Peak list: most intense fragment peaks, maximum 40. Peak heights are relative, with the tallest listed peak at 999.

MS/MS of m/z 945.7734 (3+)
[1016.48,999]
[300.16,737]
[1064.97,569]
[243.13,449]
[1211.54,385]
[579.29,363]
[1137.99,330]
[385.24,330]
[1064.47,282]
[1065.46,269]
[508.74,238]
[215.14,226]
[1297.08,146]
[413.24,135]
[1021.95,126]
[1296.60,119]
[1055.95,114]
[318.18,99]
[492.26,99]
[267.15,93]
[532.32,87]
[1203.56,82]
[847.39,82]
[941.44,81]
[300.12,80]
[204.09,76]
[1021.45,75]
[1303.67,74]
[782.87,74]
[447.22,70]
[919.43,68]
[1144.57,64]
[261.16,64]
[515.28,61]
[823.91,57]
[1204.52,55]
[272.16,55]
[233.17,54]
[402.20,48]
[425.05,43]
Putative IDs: {"LEGIFFSC(cam)STEFN(deam)TGKPPQDSPYGR": "70%", "LEGIFFSC(cam)STEFNTGKPPQDSPYGR as its M+1 isotope": "20%"}
The extra dalton could be deamidation or an isotope peak.
Observed mass: 2834.298 Da
Matched peaks, taking the likeliest candidate: y9 = 1016.48; b3 = 300.16; y19²⁺ = 1064.97; b2 = 243.13; y5 = 579.29; a4 = 385.24; y9²⁺ = 508.74; a2 = 215.14; y23²⁺ = 1297.08; b4 = 413.24; y18²⁺ 13C = 1021.95; y19-H2O²⁺ = 1055.95; internal GIF = 318.18; y4 = 492.26; y15²⁺ = 847.39; y17²⁺ = 941.44; y18²⁺ = 1021.45; y14²⁺ = 782.87; internal EGIF = 447.22; y8 = 919.43; y10 = 1144.57; internal IF = 261.16; a3 = 272.16; internal IF-CO = 233.17

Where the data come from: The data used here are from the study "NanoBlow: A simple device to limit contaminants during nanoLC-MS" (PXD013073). Taxon: Mus musculus. Conditions of this sample: material: brain tryptic digest; dose: 100 ng peptide injected. Cleavage enzyme: trypsin. Mass spectrometer: Q Exactive. Fragmentation method: HCD.